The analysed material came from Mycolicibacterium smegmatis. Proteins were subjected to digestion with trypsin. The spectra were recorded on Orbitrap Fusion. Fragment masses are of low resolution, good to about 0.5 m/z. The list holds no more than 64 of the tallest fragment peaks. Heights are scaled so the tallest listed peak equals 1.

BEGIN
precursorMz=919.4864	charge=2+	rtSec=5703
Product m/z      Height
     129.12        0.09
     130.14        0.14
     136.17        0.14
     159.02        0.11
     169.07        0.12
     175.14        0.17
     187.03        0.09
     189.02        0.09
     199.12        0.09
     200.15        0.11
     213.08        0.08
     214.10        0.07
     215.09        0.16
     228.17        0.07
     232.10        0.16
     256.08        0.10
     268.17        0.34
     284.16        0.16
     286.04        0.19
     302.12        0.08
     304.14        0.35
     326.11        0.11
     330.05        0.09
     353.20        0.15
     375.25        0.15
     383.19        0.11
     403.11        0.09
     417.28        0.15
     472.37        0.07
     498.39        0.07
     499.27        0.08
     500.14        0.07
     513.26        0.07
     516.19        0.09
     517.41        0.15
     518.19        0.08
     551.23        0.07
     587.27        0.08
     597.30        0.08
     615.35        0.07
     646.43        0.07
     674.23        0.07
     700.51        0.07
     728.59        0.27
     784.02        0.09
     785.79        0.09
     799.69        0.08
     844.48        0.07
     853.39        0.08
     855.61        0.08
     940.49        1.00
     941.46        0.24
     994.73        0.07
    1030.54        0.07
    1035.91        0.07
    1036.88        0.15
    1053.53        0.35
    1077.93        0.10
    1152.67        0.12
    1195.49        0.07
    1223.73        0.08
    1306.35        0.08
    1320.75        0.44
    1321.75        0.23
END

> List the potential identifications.
#1 TSDVDPAVIPDLVAAAQR - 99%

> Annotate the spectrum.
y1	175.14
b2	189.02
b3-H2O	286.04
b3	304.14
a4	375.25
b4	403.11
y5-NH3	499.27
y5	516.19
b5	518.19
a6	587.27
y7	728.59
y9	940.49
y9 M+1	941.46
y10	1053.53
y11	1152.67
y13	1320.75
y13 M+1	1321.75

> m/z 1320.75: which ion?
Ion: y13. m/z: 1320.75. Corresponds to the last 13 residues (PAVIPDLVAAAQR), charge 1+.

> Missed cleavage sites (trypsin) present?
Zero.